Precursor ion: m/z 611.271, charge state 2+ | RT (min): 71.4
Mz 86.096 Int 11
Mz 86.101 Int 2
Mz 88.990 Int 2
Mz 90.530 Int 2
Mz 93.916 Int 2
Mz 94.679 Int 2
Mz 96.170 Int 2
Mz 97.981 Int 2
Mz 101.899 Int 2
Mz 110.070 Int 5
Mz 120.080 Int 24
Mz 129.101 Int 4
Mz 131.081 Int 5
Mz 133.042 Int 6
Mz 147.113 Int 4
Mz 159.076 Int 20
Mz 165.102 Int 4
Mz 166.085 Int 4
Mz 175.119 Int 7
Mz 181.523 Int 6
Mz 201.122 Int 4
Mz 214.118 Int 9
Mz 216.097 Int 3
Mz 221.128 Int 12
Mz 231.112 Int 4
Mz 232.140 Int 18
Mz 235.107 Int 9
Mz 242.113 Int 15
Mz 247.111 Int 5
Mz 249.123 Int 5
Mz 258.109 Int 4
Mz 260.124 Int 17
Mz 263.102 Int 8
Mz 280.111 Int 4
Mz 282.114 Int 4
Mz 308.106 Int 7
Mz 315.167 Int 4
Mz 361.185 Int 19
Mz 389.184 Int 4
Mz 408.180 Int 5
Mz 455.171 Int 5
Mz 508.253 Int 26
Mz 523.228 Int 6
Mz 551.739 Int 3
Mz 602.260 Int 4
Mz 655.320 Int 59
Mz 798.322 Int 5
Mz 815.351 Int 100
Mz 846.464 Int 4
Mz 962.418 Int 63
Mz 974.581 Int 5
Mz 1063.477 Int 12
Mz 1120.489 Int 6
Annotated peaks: y1 (175.12), y2 (232.14), y3 (361.19), y4 (508.25), y5 (655.32), y6 (815.35), y6 2+ (408.18), y7 (962.42), y9 (1120.49), b2 (159.08), b3 (260.12), y6-NH3 (798.32), y8-H2O 2+ (523.23), y9-H2O 2+ (551.74), b3-H2O (242.11), b4-H2O (389.18), a2 (131.08), p-H2O 2+ (602.26), internal-TF-CO (221.13), internal-TF-H2O (231.11), internal-TF (249.12), internal-FC(+57.02)-CO (280.11), internal-FC(+57.02) (308.11), imm F (120.08), imm C(cam) (133.04)
Candidate: TGTFC(+57.02)FFEGR - 0.99
Calculated mass: 1220.5284 Da | Intensity explained: 78% | Bond coverage: 9 of 9 | Species: Toxoplasma gondii | Measured neutral mass: 1220.527 Da | Stretches of unproven order: none

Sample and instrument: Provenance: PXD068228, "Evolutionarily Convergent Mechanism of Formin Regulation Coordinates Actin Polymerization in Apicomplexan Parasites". Sample source (organism): Toxoplasma gondii ME49. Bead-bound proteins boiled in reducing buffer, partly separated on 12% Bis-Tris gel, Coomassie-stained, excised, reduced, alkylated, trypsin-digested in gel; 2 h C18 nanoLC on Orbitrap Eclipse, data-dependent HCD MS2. Experimental condition: strain: ME49; extract: in-gel tryptic digest. Digestion of the proteins employed trypsin. Instrument: Orbitrap Eclipse.